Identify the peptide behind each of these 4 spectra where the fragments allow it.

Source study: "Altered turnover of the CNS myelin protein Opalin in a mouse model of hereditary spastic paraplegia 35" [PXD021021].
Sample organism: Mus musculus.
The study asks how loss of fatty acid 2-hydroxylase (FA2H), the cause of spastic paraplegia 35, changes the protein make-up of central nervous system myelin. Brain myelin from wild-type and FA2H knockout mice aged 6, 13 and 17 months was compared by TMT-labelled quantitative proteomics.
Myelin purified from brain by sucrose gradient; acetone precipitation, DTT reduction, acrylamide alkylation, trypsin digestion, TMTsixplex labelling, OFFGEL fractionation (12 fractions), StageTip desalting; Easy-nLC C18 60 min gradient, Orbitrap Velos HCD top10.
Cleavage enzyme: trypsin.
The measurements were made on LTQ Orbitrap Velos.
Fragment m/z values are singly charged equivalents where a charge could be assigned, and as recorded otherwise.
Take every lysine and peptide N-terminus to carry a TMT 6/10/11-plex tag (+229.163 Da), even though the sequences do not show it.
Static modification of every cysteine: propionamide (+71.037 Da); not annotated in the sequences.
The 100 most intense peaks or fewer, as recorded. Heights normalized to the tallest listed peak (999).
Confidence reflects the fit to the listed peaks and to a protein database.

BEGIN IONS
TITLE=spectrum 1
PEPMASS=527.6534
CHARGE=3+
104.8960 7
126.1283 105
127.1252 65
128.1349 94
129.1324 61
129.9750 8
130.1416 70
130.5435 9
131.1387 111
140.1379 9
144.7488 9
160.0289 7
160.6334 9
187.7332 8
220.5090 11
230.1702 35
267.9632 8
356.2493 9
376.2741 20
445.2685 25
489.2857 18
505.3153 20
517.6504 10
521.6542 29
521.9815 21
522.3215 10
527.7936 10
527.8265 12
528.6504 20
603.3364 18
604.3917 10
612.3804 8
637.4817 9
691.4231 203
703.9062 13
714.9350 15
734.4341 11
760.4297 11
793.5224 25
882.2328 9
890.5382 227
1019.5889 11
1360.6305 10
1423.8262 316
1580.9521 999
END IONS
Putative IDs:
- STKDVSEK - 55%
Ions assigned: y1 (376.2741), y2 (505.3153), y4 (691.4231), b4 (890.5382), b7++ (603.3364), precursor-H2O+++ (521.6542), precursor-NH3+++ (521.9815), tag ion (230.1702), tag reporter (126.1283), tag reporter (127.1252), tag reporter (128.1349), tag reporter (129.1324), tag reporter (130.1416), tag reporter (131.1387)

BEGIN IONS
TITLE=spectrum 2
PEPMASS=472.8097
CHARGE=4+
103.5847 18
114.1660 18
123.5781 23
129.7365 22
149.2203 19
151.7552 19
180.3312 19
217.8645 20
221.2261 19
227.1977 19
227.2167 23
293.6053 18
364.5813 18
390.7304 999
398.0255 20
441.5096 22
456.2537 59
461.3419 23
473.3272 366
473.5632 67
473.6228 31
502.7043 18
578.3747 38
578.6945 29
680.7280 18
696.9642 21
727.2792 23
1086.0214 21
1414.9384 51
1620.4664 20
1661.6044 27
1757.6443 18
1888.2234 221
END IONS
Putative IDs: not identified

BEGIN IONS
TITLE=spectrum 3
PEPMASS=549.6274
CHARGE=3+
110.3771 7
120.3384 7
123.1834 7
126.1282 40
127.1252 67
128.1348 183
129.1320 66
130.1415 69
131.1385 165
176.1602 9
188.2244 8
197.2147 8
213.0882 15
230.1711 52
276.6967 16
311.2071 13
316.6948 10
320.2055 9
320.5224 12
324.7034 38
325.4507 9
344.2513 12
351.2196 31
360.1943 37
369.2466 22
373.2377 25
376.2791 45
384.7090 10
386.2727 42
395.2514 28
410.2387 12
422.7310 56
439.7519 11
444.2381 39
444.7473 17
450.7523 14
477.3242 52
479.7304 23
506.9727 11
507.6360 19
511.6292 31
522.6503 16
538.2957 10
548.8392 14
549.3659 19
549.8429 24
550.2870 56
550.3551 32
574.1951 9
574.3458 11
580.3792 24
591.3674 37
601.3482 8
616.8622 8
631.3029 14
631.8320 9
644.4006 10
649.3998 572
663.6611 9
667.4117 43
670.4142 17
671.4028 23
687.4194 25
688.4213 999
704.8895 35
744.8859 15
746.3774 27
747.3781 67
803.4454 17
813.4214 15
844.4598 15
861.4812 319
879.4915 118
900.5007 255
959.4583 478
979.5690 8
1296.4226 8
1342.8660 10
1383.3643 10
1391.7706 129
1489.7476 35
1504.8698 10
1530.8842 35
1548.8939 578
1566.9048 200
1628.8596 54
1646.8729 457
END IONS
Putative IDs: none found

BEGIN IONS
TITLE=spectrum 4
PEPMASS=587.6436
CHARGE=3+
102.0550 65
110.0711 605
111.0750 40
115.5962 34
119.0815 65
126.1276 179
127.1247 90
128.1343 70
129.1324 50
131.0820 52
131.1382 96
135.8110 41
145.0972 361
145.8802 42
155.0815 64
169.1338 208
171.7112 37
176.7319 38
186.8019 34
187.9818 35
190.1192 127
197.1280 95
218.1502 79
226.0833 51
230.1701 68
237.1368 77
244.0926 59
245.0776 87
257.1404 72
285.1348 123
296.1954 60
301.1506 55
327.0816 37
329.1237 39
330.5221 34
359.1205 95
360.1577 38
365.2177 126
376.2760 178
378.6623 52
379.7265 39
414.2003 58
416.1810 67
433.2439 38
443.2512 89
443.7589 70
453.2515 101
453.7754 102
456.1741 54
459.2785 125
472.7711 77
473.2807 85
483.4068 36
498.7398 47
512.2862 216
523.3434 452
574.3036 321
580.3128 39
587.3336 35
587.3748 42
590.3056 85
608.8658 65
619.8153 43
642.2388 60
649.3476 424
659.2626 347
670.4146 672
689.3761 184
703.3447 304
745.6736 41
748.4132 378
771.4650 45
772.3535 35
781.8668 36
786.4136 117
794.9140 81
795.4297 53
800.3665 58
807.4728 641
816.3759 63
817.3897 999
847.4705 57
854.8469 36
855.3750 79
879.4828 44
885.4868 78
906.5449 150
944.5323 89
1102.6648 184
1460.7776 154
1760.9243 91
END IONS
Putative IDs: no confident match